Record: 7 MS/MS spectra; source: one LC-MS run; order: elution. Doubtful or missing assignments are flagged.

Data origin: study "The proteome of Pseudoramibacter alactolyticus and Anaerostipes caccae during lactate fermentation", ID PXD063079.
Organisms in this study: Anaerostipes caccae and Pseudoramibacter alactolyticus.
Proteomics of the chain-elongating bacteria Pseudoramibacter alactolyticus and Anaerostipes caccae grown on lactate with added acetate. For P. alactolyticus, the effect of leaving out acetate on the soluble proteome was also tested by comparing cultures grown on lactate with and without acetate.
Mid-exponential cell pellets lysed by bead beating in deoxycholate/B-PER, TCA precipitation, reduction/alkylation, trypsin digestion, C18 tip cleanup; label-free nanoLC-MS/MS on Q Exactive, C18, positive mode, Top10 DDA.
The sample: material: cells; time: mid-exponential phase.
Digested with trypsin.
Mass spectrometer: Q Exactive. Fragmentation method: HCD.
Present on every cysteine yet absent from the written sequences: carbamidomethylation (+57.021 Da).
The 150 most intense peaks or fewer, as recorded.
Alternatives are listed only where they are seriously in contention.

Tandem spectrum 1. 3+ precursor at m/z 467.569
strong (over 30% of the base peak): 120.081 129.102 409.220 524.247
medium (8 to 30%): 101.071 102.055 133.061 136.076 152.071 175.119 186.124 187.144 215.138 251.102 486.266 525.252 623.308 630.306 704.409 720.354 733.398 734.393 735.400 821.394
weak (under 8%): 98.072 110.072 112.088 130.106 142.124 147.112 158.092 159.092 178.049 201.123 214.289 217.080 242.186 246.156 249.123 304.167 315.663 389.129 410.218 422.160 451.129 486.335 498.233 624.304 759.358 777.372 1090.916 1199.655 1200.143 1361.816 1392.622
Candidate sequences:
1. LKSEGDFVDYAR at M+1: 98%
Order taken from the database: L1-K2, S3-D6
Interpreted peaks: 175.119 = y1, 246.156 = y2, 409.220 = y3, 524.247 = y4, 623.308 = y5, 242.186 = b2, 630.306 = b6, 777.372 = b7, 158.092 = y1-17, 217.080 = internal SE, 389.129 = internal SEGD, 102.055 = immonium E, 112.088 = immonium R-17, 120.081 = immonium F, 136.076 = immonium Y, 525.252 = y4 M+1

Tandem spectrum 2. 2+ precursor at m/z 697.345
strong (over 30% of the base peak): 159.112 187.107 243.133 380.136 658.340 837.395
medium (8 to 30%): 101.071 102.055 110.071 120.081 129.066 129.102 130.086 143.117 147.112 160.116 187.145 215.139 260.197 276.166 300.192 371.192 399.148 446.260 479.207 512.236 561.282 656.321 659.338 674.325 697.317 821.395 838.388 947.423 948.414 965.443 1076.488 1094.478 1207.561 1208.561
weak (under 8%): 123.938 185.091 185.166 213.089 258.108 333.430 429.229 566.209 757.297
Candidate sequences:
1. SVLEQYP[Oxidation]DGELK: 65%
Interpreted peaks: 147.112 = y1, 260.197 = y2, 446.260 = y4, 561.282 = y5, 674.325 = y6, 837.395 = y7, 965.443 = y8, 1094.478 = y9, 1207.561 = y10, 187.107 = b2, 300.192 = b3, 429.229 = b4, 948.414 = b8, 129.102 = y1-18, 130.086 = y1-17, 656.321 = y6-18, 947.423 = y8-18, 1076.488 = y9-18, 159.112 = a2, 215.139 = internal LE-28, 243.133 = internal LE, 258.108 = internal EQ, 371.192 = internal LEQ, 101.071 = immonium Q, 102.055 = immonium E, 160.116 = a2 M+1, 1208.561 = y10 M+1

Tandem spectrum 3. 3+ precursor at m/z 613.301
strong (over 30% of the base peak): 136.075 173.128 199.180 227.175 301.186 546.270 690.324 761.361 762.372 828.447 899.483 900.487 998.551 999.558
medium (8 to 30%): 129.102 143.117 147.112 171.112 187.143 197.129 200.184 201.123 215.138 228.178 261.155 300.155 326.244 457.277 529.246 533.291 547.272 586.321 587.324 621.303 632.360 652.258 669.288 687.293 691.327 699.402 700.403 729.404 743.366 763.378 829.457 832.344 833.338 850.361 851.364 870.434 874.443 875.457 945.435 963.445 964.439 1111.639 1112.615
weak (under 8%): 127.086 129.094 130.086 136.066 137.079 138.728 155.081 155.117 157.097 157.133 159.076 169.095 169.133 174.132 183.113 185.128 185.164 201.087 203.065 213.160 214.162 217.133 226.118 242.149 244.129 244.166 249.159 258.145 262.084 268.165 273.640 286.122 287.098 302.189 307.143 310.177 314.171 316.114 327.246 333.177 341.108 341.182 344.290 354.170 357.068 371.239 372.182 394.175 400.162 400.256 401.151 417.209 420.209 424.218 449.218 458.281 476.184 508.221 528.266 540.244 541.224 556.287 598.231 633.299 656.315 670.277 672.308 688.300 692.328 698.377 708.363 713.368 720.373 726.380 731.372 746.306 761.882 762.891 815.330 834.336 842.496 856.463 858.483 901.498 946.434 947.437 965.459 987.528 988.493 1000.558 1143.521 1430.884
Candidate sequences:
1. TVGNDAEYLIAGSPGMNK at M+1: 99%
Order taken from the database: T1-V2, N4-E7, G15-M16
Interpreted peaks: 147.112 = y1, 261.155 = y2, 449.218 = y4, 546.270 = y5, 273.640 = y5^2, 633.299 = y6, 690.324 = y7, 761.361 = y8, 874.443 = y9, 987.528 = y10, 201.123 = b2, 258.145 = b3, 687.293 = b7, 850.361 = b8, 963.445 = b9, 129.102 = y1-18, 130.086 = y1-17, 244.129 = y2-17, 529.246 = y5-17, 672.308 = y7-18, 183.113 = b2-18, 540.244 = b6-18, 541.224 = b6-17, 669.288 = b7-18, 832.344 = b8-18, 945.435 = b9-18, 173.128 = a2, 242.149 = internal IAG, 286.122 = internal PGM, 287.098 = internal GND, 316.114 = internal DAE, 400.162 = internal PGMN, 136.075 = immonium Y, 137.079 = immonium Y M+1, 174.132 = a2 M+1, 547.272 = y5 M+1, 688.300 = b7 M+1, 691.327 = y7 M+1, 692.328 = y7 M+2, 851.364 = b8 M+1, 946.434 = b9-18 M+1, 947.437 = b9-18 M+2, 964.439 = b9 M+1

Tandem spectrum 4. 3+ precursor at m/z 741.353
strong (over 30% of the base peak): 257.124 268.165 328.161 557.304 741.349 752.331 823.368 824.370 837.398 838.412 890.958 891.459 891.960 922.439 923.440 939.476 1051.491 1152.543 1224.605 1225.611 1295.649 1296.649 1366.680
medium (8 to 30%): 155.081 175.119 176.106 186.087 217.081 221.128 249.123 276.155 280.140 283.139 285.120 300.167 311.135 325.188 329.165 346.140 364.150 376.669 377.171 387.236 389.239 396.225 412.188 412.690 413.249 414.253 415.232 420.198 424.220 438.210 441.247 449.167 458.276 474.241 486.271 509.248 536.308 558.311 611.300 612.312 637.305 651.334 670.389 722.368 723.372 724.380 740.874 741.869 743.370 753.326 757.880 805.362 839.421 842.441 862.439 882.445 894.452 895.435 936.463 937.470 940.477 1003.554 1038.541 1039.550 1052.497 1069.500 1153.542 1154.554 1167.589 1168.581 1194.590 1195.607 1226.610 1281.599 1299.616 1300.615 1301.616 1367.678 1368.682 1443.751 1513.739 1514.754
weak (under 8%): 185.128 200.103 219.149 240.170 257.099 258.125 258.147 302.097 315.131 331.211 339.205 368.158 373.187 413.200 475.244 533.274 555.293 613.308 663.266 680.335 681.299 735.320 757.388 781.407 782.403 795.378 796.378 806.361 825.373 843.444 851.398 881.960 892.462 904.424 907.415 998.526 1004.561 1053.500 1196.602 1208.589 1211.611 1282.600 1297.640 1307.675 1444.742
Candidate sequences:
1. AAHSAAQDAVFTDVDADFIEK at M+1: 99%
Order taken from the database: A1-H3, S4-A5, E20-K21
Interpreted peaks: 276.155 = y2, 389.239 = y3, 536.308 = y4, 651.334 = y5, 722.368 = y6, 837.398 = y7, 936.463 = y8, 1051.491 = y9, 1152.543 = y10, 1299.616 = y11, 280.140 = b3, 438.210 = b5, 509.248 = b6, 637.305 = b7, 752.331 = b8, 376.669 = b8^2, 823.368 = b9, 412.188 = b9^2, 922.439 = b10, 1069.500 = b11, 258.147 = y2-18, 1281.599 = y11-18, 420.198 = b5-18, 368.158 = b8-17^2, 805.362 = b9-18, 904.424 = b10-18, 795.378 = a9, 302.097 = internal DAD, 315.131 = internal AQD, 346.140 = internal FTD-18, 364.150 = internal FTD, 449.167 = internal DADF, 377.171 = b8^2 M+1, 412.690 = b9^2 M+1, 723.372 = y6 M+1, 724.380 = y6 M+2, 796.378 = a9 M+1, 806.361 = b9-18 M+1, 824.370 = b9 M+1, 825.373 = b9 M+2, 923.440 = b10 M+1, 937.470 = y8 M+1, 1052.497 = y9 M+1, 1053.500 = y9 M+2, 1153.542 = y10 M+1, 1154.554 = y10 M+2, 1282.600 = y11-18 M+1, 1300.615 = y11 M+1, 1301.616 = y11 M+2

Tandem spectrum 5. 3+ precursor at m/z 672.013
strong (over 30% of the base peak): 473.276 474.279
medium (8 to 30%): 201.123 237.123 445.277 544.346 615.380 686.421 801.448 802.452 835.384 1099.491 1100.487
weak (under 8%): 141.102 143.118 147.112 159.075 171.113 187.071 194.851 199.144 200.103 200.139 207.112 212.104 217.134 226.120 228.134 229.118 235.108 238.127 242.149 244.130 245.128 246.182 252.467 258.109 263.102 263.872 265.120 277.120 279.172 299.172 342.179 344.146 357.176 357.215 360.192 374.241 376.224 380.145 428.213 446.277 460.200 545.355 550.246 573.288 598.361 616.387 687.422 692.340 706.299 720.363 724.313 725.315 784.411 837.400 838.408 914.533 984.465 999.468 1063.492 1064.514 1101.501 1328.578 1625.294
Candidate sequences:
1. TYDKSELFDLDAAVAQVK at M+1: 99%
Order taken from the database: T1-Y2, K4-E6
Interpreted peaks: 147.112 = y1, 246.182 = y2, 374.241 = y3, 445.277 = y4, 544.346 = y5, 615.380 = y6, 686.421 = y7, 801.448 = y8, 914.533 = y9, 265.120 = b2, 380.145 = b3, 724.313 = b6, 837.400 = b7, 984.465 = b8, 1099.491 = b9, 550.246 = b9^2, 357.215 = y3-17, 598.361 = y6-17, 784.411 = y8-17, 706.299 = b6-18, 237.123 = a2, 143.118 = internal AV-28, 159.075 = internal DA-28, 171.113 = internal AV, 187.071 = internal DA, 200.103 = internal AQ, 200.139 = internal QV-28, 201.123 = internal DL-28, 228.134 = internal QV, 229.118 = internal DL, 235.108 = internal FD-28, 242.149 = internal AAV, 244.130 = internal DK, 258.109 = internal DAA, 263.102 = internal FD, 299.172 = internal VAQ, 344.146 = internal DLD, 357.176 = internal DAAV, 460.200 = internal DKSE, 238.127 = a2 M+1, 446.277 = y4 M+1, 616.387 = y6 M+1, 687.422 = y7 M+1, 725.315 = b6 M+1, 802.452 = y8 M+1, 838.408 = b7 M+1, 1100.487 = b9 M+1

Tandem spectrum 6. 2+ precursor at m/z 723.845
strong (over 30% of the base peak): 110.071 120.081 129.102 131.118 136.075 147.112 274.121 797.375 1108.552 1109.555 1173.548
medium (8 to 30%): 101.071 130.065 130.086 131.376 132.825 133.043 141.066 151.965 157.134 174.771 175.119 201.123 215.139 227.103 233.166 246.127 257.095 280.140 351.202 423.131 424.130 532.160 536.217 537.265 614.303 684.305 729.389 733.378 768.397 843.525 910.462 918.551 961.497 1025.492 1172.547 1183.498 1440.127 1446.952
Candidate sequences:
1. LCFDILM[Oxidation]ADGFK at M+1: 99%
Order taken from the database: L1-C2, A8-D9, G10-F11
Interpreted peaks: 147.112 = y1, 351.202 = y3, 537.265 = y5, 684.305 = y6, 797.375 = y7, 910.462 = y8, 1025.492 = y9, 1172.547 = y10, 274.121 = b2, 536.217 = b4, 129.102 = y1-18, 130.086 = y1-17, 961.497 = y9-64, 246.127 = a2, 423.131 = internal CFD, 120.081 = immonium F, 133.043 = immonium C(cam), 424.130 = internal CFD M+1, 1173.548 = y10 M+1

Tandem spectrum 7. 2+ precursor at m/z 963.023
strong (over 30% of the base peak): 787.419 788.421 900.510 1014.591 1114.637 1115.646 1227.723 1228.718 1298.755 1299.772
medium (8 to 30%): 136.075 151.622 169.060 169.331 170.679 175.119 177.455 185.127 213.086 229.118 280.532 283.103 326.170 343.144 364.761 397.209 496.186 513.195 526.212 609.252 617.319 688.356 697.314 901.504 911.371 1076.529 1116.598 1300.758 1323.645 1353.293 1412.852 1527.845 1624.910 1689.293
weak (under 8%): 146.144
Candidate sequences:
1. EGNPDIAITLLVATGFHR at M+1: 99%
Order taken from the database: E1-D5, T9-L10, T14-H17
Interpreted peaks: 175.119 = y1, 617.319 = y5, 688.356 = y6, 787.419 = y7, 900.510 = y8, 1114.637 = y10, 1227.723 = y11, 1298.755 = y12, 513.195 = b5, 697.314 = b7, 169.060 = b2-18, 283.103 = b3-18, 609.252 = b6-17, 185.127 = internal IA, 213.086 = internal PD, 229.118 = internal DI, 326.170 = internal PDI, 397.209 = internal PDIA, 788.421 = y7 M+1, 1115.646 = y10 M+1, 1228.718 = y11 M+1